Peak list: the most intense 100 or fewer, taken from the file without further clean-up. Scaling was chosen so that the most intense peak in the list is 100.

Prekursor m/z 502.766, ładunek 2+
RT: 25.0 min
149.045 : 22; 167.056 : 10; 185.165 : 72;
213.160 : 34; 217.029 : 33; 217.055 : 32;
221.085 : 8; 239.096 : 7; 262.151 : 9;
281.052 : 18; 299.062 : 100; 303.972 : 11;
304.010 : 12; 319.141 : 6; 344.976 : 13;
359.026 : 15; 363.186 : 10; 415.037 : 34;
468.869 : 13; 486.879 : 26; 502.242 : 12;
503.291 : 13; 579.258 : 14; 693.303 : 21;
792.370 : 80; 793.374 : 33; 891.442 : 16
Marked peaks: 185.165 is a2 | 213.160 is b2 | 363.186 is y3 | 579.258 is y5 | 693.303 is y6 | 792.370 is y7 | 793.374 is y7 M+1 | 891.442 is y8
Call: LVVNTDSEK
Posterior probability: 99%
Mods: none
Intensity explained: 41%
Cleavages seen: 5 of 8

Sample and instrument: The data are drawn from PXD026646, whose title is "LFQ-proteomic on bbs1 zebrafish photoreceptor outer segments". The sample was obtained from Danio rerio. Sample details: material: photoreceptor outer segments (retina); genotype: wild type sibling; time: adult, 5 months; extract: sucrose gradient enriched outer segments. Cleavage enzyme: trypsin. How were the spectra acquired? On Q Exactive HF, using HCD.